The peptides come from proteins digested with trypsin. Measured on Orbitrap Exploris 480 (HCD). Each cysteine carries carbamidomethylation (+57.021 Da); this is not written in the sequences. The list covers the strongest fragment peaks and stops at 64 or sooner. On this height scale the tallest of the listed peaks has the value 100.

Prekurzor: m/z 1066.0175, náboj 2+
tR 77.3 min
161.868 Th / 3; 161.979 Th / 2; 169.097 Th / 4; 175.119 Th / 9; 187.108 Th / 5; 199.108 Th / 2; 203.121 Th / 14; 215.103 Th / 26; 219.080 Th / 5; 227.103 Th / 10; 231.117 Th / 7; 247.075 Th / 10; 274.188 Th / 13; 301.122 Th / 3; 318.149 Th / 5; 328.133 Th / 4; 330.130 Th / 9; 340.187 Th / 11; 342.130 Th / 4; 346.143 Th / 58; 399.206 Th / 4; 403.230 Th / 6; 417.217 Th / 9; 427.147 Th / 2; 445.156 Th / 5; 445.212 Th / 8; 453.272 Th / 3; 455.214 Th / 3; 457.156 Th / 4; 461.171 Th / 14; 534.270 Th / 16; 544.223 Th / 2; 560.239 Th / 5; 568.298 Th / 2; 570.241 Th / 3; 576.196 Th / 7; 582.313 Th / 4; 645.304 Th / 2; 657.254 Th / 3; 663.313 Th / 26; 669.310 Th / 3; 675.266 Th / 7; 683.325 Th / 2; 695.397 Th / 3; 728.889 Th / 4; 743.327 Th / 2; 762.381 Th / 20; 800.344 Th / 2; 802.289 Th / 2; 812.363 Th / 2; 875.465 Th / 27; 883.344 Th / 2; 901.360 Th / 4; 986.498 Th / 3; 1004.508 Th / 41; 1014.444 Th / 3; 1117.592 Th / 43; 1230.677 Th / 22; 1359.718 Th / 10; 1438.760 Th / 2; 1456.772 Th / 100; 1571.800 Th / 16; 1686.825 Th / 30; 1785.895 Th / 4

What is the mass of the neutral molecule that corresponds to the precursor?
With 1.00728 as the proton mass, (m/z − 1.00728) × 2 = 2130.020 Da.

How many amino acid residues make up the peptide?
A total of 18 residues.

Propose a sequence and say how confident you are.
VDMVDDPELLELVEMEVR
Confidence: 99%

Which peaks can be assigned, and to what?
1456.772 is y(12), 346.143 is b(3), 1117.592 is y(9), 1004.508 is y(8), 1686.825 is y(14), 875.465 is y(7), 215.103 is b(2), 663.313 is y(5), 1230.677 is y(10), 762.381 is y(6), 1571.800 is y(13), 534.270 is y(4), 461.171 is int(DMVD), 203.121 is int(MV-CO), 274.188 is y(2), 340.187 is int(PEL), 1359.718 is y(11), 227.103 is int(PE), 247.075 is int(DM), 417.217 is a(4), 330.130 is int(VDD), 175.119 is y(1), 445.212 is b(4), 231.117 is int(MV), 675.266 is b(6), 403.230 is y(3), 187.108 is a(2), 560.239 is b(5), 318.149 is a(3), 219.080 is int(DM-CO), 328.133 is b(3)-H2O, 728.889 is y(12)²⁺, 582.313 is int(PELLE), 1785.895 is y(15), 342.130 is int(DPE), 457.156 is int(DDPE), 901.360 is b(8), 657.254 is b(6)-H2O, 1014.444 is b(9), 986.498 is y(8)-H2O, 455.214 is int(DPEL), 453.272 is int(PELL), 695.397 is int(PELLEL), 199.108 is int(PE-CO), 1438.760 is y(12)-H2O, 645.304 is y(5)-H2O, 883.344 is b(8)-H2O

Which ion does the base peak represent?
You are looking at y(12) at m/z 1456.772, which corresponds to the last 12 residues (PELLELVEMEVR), charge 1+.

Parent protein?
Elongation factor Tu (tuf, A0A857DGL7), residues 138 to 155.